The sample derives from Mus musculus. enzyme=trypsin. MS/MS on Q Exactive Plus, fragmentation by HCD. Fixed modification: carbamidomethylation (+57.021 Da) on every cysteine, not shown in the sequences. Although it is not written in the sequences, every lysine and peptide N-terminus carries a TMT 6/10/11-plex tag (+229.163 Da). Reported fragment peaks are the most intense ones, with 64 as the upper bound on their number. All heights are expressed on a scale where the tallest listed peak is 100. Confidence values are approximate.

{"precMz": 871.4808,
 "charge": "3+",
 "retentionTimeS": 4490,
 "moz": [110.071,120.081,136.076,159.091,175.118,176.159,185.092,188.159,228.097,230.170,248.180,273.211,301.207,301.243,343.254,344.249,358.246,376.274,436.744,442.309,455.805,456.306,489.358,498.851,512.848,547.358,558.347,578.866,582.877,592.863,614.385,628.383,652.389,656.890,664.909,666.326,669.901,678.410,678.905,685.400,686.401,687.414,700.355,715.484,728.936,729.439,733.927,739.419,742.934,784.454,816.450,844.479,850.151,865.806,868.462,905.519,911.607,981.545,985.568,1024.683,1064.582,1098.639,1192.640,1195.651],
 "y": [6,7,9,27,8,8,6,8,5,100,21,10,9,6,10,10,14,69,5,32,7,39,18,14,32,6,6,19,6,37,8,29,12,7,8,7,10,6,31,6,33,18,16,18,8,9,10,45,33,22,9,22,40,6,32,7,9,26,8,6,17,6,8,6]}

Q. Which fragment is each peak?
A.
ion	m/z
whole tag	230.170
y1+	376.274
y4+	739.419
precursor-CH4SO+++	850.151
b5++	456.306
b7++	592.863
b10++	742.934
y5+	868.462
b6++	512.848
b9++	678.905
b8++	628.383
y6+	981.545
b3+	715.484
y2+	489.358
y7-CH4SO+	1064.582
b3++	358.246
y3+	652.389
b10-H2O++	733.927
a1+	273.211
b9-H2O++	669.901
b1+	301.207
b11++	816.450
b5+	911.607
y8-CH4SO+	1192.640
precursor-NH3+++	865.806
b6+	1024.683

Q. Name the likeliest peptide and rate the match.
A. AGKPVICATQM(+15.99)LESM(+31.99)IK (prob. 0.90)